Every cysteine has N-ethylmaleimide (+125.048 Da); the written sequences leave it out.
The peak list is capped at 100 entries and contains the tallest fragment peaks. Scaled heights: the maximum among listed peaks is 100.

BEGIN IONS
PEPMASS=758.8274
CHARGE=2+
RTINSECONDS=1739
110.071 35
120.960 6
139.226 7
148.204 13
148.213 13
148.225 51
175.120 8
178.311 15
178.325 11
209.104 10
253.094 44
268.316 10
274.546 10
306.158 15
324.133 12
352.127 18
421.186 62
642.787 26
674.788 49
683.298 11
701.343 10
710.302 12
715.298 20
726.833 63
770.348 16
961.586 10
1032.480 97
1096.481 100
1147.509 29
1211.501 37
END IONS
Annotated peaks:
y1: 175.12
y6: 770.35
y9: 1096.48
y10: 1211.50
y11^2: 674.79
y12^2: 710.30
b3: 306.16
b4: 421.19
y9-64: 1032.48
y10-64: 1147.51
y11-64^2: 642.79
precursor-64^2: 726.83
int AH: 209.10
int HD: 253.09
int AHD: 324.13
immonium H: 110.07
Shortlist:
1. PAHDPNDYEVGM(ox)R, 99%
Modified residues: oxidation on M12; Molecular formula: C63H93N19O23S; Calculated monoisotopic mass: 1515.6412 Da; Mass error: -0.7 ppm; Bonds covered: 6 of 12; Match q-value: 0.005; Observed mass: 1515.640 Da; Order not shown by the fragments: P5-D7, Y8-M12

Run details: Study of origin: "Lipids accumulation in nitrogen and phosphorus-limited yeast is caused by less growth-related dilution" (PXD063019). Species listed for the study: Yarrowia lipolytica and Rhodotorula toruloides. Sample details: strain: IFO0880; material: cells; method: label-free data-dependent acquisition, Orbitrap Fusion Lumos. The protease here was trypsin. Frag. method: HCD.